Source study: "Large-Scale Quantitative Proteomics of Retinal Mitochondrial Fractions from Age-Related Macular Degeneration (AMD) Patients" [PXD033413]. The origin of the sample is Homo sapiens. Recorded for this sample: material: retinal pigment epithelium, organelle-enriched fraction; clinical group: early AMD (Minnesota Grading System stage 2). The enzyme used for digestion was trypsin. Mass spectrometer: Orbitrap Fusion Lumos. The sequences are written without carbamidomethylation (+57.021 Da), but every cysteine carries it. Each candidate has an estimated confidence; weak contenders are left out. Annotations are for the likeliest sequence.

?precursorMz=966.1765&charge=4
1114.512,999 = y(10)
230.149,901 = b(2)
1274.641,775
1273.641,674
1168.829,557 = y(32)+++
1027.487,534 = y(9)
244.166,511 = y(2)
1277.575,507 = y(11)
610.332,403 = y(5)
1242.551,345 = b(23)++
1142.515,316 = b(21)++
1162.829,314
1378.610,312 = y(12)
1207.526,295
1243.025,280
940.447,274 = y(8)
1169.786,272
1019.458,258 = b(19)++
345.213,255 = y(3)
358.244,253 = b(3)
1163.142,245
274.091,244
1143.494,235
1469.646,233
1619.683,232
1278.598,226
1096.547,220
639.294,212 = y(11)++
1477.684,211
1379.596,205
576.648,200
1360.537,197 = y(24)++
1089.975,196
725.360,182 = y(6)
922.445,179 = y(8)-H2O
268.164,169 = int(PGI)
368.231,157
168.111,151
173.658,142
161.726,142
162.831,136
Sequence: TKKPGISDVTDYSDRGDSDMDEATYSSSQDHQTPK, 0.90
PTMs: none
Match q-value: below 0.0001
Source protein: Tyrosine-protein phosphatase non-receptor type 13 (PTPN13, Q12923)
Taxon: Homo sapiens